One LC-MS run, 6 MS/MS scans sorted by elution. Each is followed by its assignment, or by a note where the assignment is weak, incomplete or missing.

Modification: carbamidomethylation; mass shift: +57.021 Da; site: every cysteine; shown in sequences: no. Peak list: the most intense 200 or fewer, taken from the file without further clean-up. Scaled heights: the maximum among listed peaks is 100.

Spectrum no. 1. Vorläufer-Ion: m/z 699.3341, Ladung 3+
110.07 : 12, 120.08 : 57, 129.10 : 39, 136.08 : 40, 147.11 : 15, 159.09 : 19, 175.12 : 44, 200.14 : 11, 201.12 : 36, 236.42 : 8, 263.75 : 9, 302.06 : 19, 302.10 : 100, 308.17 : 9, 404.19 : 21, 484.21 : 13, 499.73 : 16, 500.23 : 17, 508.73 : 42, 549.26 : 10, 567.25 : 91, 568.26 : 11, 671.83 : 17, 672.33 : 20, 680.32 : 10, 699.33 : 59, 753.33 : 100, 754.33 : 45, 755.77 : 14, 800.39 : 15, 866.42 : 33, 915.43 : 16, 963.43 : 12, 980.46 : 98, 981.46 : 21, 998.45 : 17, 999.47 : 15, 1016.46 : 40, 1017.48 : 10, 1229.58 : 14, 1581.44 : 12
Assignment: VSREEAQDTVNLWYNDR selected as M+1 99%
Peak annotations:
  753.33 y5
  980.46 y7
  567.25 y4
  754.33 y5 13C
  175.12 y1
  508.73 b9(2+)
  136.08 immonium Y
  1016.46 b9
  201.12 int TV
  866.42 y6
  981.46 y7 13C
  404.19 y3
  672.33 b6
  159.09 immonium W
  500.23 b9-NH3(2+)
  998.45 y16(2+)
  671.83 b12(2+)
  915.43 b8
  499.73 b9-H2O(2+)
  800.39 b7
  1229.58 b11
  963.43 y7-NH3
  568.26 y4 13C
  549.26 b10-H2O(2+)

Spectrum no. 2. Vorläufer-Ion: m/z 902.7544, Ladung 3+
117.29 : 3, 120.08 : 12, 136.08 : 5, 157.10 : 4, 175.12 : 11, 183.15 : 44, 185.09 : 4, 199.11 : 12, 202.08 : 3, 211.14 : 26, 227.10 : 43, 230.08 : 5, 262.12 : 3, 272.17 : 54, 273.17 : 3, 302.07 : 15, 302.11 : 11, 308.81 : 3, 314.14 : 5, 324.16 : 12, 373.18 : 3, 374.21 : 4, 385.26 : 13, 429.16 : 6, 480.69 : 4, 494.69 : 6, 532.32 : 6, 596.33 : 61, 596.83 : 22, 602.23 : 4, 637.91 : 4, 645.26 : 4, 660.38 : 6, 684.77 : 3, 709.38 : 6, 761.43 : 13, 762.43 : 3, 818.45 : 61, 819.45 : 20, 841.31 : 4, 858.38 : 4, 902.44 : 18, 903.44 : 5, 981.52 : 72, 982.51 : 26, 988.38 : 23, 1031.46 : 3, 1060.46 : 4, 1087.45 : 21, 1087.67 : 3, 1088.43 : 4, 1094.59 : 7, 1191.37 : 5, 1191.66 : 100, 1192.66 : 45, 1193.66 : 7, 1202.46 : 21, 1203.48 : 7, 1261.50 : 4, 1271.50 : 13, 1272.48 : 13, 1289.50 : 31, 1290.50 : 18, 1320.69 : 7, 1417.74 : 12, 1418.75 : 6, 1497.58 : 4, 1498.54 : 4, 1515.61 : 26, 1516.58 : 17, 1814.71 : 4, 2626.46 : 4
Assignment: NDN[Deamidated]SHGTNFVDSPEPIYGTQFLPR 50% / NDNSHGTN[Deamidated]FVDSPEPIYGTQFLPR 40%
These differ only in where the modification sits.
Peak annotations (top candidate):
  1191.66 y10
  981.52 y8
  596.33 y10(2+)
  818.45 y7
  272.17 y2
  1192.66 y10 13C
  183.15 int PI-CO
  227.10 int PE
  1289.50 b12
  211.14 int PI
  982.51 y8 13C
  1515.61 b14
  988.38 b9
  596.83 y10(2+) 13C
  1202.46 b11
  1087.45 b10
  819.45 y7 13C
  1290.50 b12 13C
  385.26 y3
  1272.48 b12-NH3
  761.43 y6
  1271.50 b12-H2O
  1417.74 y12
  324.16 int PEP
  199.11 int PE-CO
  120.08 immonium F
  175.12 y1
  1203.48 b11 13C
  1320.69 y11
  1193.66 y10 13C2
  1094.59 y9
  494.69 b9(2+)
  429.16 int DSPE
  709.38 y12(2+)
  532.32 y4
  1418.75 y12 13C
  660.38 y5
  314.14 int SPE
  136.08 immonium Y
  230.08 b2
  185.09 int SP
  1497.58 b14-H2O
  645.26 b12(2+)
  841.31 b8
  157.10 int SP-CO
  374.21 int PIY
  762.43 y6 13C
  684.77 b13-H2O(2+)
  273.17 y2 13C
  262.12 int NF
  202.08 a2

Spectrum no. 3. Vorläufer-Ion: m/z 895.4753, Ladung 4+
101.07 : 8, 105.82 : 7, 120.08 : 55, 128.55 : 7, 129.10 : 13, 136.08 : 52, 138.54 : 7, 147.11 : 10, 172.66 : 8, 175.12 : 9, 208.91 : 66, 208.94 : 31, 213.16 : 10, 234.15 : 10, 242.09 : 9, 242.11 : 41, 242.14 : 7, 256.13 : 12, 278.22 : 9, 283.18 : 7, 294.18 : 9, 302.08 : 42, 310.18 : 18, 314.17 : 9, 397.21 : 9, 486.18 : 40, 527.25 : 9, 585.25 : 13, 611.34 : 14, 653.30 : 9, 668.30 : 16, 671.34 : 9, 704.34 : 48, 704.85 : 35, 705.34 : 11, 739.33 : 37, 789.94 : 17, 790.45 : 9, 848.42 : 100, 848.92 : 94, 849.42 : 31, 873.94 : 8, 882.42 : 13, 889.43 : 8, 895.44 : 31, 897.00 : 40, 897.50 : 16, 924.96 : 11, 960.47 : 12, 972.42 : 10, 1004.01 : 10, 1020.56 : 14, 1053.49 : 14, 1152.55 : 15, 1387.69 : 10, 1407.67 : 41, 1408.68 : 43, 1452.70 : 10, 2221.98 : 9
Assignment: VLSSVFEKHPELIVVDYTIPSAVNDNAELYSK selected as M+2 90%
Peak annotations:
  120.08 immonium F
  136.08 immonium Y
  704.34 y13(2+)
  1408.68 y13 13C
  1407.67 y13
  704.85 y13(2+) 13C
  789.94 b14(2+)
  1152.55 y10
  1020.56 b18-NH3(2+)
  1053.49 y9
  129.10 y1-H2O
  256.13 int PSA
  147.11 y1
  234.15 y2
  213.16 b2
  790.45 b14(2+) 13C
  314.17 int VVD
  527.25 y9(2+)
  397.21 y3

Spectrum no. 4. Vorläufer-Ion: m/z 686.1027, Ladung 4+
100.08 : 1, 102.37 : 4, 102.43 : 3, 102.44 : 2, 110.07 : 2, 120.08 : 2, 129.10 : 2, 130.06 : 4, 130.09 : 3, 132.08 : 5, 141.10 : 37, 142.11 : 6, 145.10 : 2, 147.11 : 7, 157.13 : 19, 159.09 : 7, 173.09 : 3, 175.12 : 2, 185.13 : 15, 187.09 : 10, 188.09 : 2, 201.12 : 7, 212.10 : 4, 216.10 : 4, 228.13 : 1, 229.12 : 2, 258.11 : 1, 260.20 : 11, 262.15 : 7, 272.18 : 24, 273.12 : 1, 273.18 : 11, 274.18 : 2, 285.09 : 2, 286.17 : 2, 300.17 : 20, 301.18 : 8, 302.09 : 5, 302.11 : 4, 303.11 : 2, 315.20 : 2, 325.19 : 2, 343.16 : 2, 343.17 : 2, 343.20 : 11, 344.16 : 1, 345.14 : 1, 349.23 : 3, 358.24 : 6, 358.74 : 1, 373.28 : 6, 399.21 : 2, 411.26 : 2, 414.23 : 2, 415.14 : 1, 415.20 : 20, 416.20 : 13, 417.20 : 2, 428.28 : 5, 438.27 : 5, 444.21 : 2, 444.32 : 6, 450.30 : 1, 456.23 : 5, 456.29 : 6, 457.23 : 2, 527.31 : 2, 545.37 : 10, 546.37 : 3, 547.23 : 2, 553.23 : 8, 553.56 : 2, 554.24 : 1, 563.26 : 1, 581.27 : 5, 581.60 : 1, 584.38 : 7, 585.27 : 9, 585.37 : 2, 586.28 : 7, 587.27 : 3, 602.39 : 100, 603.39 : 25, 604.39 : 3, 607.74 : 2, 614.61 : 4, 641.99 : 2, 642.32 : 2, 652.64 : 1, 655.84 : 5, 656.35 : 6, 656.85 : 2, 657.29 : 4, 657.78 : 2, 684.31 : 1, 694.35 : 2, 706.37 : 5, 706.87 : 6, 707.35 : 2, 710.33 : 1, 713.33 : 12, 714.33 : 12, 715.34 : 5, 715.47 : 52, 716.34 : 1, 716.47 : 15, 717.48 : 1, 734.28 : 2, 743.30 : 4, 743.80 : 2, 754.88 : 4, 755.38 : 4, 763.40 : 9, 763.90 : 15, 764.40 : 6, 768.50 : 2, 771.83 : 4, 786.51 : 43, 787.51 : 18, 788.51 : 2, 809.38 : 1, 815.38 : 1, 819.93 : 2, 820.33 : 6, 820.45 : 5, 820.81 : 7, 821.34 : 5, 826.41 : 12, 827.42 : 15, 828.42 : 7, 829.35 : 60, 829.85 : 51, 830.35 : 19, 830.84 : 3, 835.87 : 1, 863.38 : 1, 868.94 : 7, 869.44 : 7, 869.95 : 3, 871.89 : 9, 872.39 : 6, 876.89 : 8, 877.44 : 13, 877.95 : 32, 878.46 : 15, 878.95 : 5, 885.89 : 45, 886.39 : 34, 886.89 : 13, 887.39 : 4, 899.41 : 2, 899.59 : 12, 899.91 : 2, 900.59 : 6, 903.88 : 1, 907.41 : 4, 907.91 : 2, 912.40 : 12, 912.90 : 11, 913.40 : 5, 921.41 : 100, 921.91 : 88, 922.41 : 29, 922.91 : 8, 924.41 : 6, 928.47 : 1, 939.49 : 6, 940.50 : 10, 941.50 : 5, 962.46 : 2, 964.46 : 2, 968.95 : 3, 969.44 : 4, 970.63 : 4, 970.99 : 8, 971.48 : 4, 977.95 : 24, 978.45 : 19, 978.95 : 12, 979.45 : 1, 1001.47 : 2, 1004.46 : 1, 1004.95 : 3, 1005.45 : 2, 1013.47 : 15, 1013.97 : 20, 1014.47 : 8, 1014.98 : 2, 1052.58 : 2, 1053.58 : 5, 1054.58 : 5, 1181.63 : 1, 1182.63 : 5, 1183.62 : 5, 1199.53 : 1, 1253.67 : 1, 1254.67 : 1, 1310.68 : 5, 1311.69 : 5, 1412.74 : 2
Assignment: ATGDVHIDDHHTNEDIALAIGTALLK selected as M+1 99%
Peak annotations:
  602.39 y6
  921.41 b17(2+)
  921.91 b17(2+) 13C
  829.35 b15(2+)
  715.47 y7
  829.85 b15(2+) 13C
  885.89 b16(2+)
  786.51 y8
  886.39 b16(2+) 13C
  922.41 b17(2+) 13C2
  603.39 y6 13C
  977.95 b18(2+)
  1013.97 b19(2+) 13C
  978.45 b18(2+) 13C
  157.13 int IA-CO
  830.35 b15(2+) 13C2
  787.51 y8 13C
  185.13 int IA
  716.47 y7 13C
  1013.47 b19(2+)
  886.89 b16(2+) 13C2
  978.95 b18(2+) 13C2
  912.40 b17-H2O(2+)
  899.59 y9
  343.20 int AIGT
  912.90 b17-H2O(2+) 13C
  260.20 y2
  545.37 y5
  922.91 b17(2+) 13C3
  553.23 b15(3+)
  876.89 b16-H2O(2+)
  1014.47 b19(2+) 13C2
  584.38 y6-H2O
  147.11 y1
  201.12 int ID-CO
  444.32 y4
  820.33 b15-H2O(2+)
  924.41 b9
  358.24 y7(2+)
  373.28 y3
  900.59 y9 13C
  913.40 b17-H2O(2+) 13C2
  581.27 b6
  216.10 int TN
  614.61 b17(3+)
  212.10 b3-H2O
  887.39 b16(2+) 13C3
  969.44 b18-H2O(2+) 13C
  771.83 b14(2+)
  970.63 y10
  349.23 y7-H2O(2+)
  604.39 y6 13C2
  546.37 y5 13C
  173.09 b2
  830.84 b15(2+) 13C3
  130.09 y1-NH3
  1004.95 b19-NH3(2+)
  968.95 b18-H2O(2+)
  444.21 b5
  229.12 int ID
  694.35 b7
  129.10 y1-H2O
  553.56 b15(3+) 13C
  1014.98 b19(2+) 13C3
  788.51 y8 13C2
  1005.45 b19-NH3(2+) 13C
  768.50 y8-H2O
  145.10 a2
  110.07 immonium H
  286.17 int TAL
  717.48 y7 13C2
  345.14 b4
  450.30 y9(2+)
  979.45 b18(2+) 13C3
  809.38 b8
  358.74 y7(2+) 13C
  1004.46 b19-H2O(2+)
  563.26 b6-H2O

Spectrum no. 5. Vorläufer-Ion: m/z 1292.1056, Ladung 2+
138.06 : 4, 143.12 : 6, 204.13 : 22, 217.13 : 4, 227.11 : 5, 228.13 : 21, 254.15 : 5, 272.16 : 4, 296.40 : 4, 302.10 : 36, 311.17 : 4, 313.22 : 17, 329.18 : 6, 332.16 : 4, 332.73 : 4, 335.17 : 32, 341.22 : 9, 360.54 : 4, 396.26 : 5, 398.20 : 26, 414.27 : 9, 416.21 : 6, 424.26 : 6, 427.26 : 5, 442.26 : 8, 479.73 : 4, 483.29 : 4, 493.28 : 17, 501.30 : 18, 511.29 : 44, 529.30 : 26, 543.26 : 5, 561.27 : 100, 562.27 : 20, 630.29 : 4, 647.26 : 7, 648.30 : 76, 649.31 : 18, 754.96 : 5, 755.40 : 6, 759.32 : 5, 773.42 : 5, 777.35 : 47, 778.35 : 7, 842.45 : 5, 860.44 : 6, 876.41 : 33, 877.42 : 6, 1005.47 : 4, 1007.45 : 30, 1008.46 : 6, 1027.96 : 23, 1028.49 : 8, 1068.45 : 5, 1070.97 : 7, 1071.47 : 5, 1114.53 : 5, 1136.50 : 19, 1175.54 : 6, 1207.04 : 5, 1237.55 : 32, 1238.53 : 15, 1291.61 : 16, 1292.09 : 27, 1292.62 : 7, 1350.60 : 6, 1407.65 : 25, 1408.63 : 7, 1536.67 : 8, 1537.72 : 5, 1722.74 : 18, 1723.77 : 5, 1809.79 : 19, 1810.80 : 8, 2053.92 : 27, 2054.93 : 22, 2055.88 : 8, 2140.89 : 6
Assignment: GLGLTSPFSGEEGLTEMVESPEMGK selected as M+1 99%
Peak annotations:
  561.27 y5
  648.30 y6
  777.35 y7
  511.29 b6-H2O
  876.41 y8
  1237.55 y11
  335.17 y3
  1007.45 y9
  2053.92 y19
  529.30 b6
  1407.65 y13
  204.13 y2
  2054.93 y19 13C
  228.13 b3
  562.27 y5 13C
  1136.50 y10
  1809.79 y17
  1722.74 y16
  649.31 y6 13C
  501.30 a6
  313.22 a4
  1291.61 precursor(2+)
  414.27 a5
  341.22 b4
  1536.67 y14
  442.26 b5
  1810.80 y17 13C
  1028.49 b11-H2O
  1070.97 y20(2+)
  647.26 int PFSGEE
  778.35 y7 13C
  755.40 b8-H2O
  1350.60 y12
  877.42 y8 13C
  424.26 b5-H2O
  143.12 a2
  1175.54 b12
  860.44 b9
  1008.46 y9 13C
  543.26 y5-H2O
  759.32 y7-H2O
  254.15 int GLT-H2O
  1071.47 y20(2+) 13C
  842.45 b9-H2O
  773.42 b8
  630.29 y6-H2O
  332.16 int SPF
  272.16 int GLT

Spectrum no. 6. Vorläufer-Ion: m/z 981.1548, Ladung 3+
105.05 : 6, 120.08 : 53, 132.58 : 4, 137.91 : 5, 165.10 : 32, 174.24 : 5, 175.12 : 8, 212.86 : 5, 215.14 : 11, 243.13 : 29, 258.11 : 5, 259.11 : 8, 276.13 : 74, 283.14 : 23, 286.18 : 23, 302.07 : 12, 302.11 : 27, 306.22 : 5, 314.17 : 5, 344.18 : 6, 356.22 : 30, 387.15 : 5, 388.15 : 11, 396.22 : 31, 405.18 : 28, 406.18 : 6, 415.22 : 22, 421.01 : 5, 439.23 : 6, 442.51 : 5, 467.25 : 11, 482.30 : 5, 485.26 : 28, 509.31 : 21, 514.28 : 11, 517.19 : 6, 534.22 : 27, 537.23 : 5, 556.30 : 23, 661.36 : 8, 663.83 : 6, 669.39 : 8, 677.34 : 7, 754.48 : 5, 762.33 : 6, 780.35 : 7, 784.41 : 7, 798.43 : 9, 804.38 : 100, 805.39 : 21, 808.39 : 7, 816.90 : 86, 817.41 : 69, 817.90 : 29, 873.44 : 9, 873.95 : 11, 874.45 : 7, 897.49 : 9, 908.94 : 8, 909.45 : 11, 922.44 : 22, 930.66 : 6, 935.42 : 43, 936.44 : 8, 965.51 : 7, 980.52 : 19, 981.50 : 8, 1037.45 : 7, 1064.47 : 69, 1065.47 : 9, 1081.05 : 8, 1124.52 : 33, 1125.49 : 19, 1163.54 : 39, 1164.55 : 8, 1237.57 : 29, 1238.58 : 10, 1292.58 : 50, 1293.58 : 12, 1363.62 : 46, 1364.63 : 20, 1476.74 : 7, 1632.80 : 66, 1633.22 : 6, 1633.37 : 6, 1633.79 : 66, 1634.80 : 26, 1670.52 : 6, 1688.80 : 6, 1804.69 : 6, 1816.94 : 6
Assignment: FQEEFVETLAIPANIISDSGTHTTYR selected as M+2 99%
Peak annotations:
  816.90 y15(2+)
  276.13 b2
  817.41 y15(2+) 13C
  1633.79 y15 13C
  1632.80 y15
  120.08 immonium F
  1124.52 y10
  396.22 int IPAN
  817.90 y15(2+) 13C2
  1237.57 y11
  405.18 b3
  534.22 b4
  1634.80 y15 13C2
  286.18 int TLA
  283.14 int PAN
  922.44 y8
  415.22 int ETLA
  509.31 int PANII
  909.45 y17(2+) 13C
  873.95 y16(2+) 13C
  388.15 b3-NH3
  1238.58 y11 13C
  873.44 y16(2+)
  259.11 b2-NH3
  908.94 y17(2+)
  175.12 y1
  808.39 y15-NH3(2+)
  677.34 y5
  965.51 y18(2+)
  1037.45 y9
  780.35 b6
  874.45 y16(2+) 13C2
  406.18 b3 13C
  344.18 int ETL
  439.23 y3
  1816.94 y17
  517.19 b4-NH3
  387.15 int QEE

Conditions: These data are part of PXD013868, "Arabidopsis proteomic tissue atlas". The sample was obtained from Arabidopsis thaliana. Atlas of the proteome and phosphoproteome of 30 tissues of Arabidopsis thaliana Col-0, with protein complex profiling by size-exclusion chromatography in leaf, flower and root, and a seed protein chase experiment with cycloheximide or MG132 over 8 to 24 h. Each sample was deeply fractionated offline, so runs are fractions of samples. Experimental condition: strain: Columbia-0; genotype: wild type. Digestion: trypsin. For these measurements the instrument was Q Exactive HF and fragmentation was done by HCD.